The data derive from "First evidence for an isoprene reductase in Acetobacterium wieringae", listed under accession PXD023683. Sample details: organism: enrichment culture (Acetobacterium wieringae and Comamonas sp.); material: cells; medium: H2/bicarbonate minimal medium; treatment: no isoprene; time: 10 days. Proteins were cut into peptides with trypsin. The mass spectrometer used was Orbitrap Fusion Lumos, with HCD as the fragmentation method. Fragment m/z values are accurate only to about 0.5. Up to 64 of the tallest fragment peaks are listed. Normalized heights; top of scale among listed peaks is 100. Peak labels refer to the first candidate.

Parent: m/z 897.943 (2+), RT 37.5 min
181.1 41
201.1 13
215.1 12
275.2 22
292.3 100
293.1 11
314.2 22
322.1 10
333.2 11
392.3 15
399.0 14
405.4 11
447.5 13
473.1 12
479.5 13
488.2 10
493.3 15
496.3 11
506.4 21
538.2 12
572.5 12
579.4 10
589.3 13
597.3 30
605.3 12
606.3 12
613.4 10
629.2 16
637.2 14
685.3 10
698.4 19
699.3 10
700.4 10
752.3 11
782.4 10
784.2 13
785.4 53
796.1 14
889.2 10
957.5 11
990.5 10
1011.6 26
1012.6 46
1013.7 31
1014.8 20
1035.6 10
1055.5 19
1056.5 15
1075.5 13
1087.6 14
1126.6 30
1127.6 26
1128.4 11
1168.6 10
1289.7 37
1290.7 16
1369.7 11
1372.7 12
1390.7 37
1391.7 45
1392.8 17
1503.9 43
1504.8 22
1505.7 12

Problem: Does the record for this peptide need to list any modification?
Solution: Nope.

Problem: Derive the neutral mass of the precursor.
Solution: The expression (m/z − 1.00728) × 2 evaluates to 1793.871 Da.

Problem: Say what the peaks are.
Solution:
y3 +ADK	333.2
y4 +Y	496.3
y5 +T	597.3
y6 +T	698.4
y7 +S	785.4
y9 +LL	1011.6
y10 +D	1126.6
y11 +Y	1289.7
y12 +T	1390.7
y13 +I	1503.9
b2 +YQ	292.3
b3 +I	405.4
y5-H2O	579.4
b2-NH3	275.2
b4-H2O	488.2
b4 or y9++	506.4
precursor-H2O++	889.2
y6 isotope	699.3
y10 isotope	1127.6
y11 isotope	1290.7
y13 isotope	1504.8

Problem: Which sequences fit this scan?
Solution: {"YQITYDLLSTTYADK": 0.99}

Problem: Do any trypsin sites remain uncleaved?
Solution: Missed sites: 0.

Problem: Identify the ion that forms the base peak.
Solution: m/z 292.3 is assigned as b2, that is, the first 2 residues (YQ), charge 1+.

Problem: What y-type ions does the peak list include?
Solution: y3, y4, y5, y6, y7, y9, y10, y11, y12 and y13.